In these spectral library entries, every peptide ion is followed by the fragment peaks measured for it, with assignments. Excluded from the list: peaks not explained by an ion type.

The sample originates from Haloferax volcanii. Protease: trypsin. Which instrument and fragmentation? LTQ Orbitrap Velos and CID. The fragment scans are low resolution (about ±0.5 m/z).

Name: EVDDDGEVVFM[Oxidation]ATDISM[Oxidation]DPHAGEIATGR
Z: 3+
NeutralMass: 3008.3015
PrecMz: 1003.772
|| mz || Relative intensity || annotation ||
|| 504.91 || 12 || y10²⁺ ||
|| 556.27 || 7 || b5-H2O ||
|| 613.31 || 5 || b6-H2O ||
|| 679.54 || 25 || y13²⁺ ||
|| 703.47 || 5 || y7 ||
|| 736.15 || 12 || y14²⁺ ||
|| 742.27 || 16 || b7-H2O ||
|| 743.22 || 5 || b7-H2O isotope ||
|| 760.27 || 7 || b7 ||
|| 774.52 || 7 || y8 ||
|| 793.58 || 15 || y15²⁺ ||
|| 841.27 || 21 || b8-H2O ||
|| 842.43 || 6 || b8-H2O isotope ||
|| 843.77 || 9 || y16²⁺ ||
|| 859.47 || 7 || b8 ||
|| 879.65 || 29 || y17²⁺ ||
|| 953.21 || 34 || y18²⁺ ||
|| 958.42 || 11 || b9 ||
|| 1008.63 || 37 || y10 ||
|| 1009.59 || 17 || y10 isotope ||
|| 1026.75 || 85 || y19²⁺ ||
|| 1076.28 || 100 || y20²⁺ ||
|| 1125.85 || 55 || y21²⁺ ||
|| 1218.79 || 17 || y23²⁺ ||
|| 1276.35 || 11 || y24²⁺ ||
|| 1333.94 || 10 || y25²⁺ ||
|| 1357.69 || 5 || y13 ||
|| 1391.41 || 19 || y26²⁺ ||
Estimated probability: 99%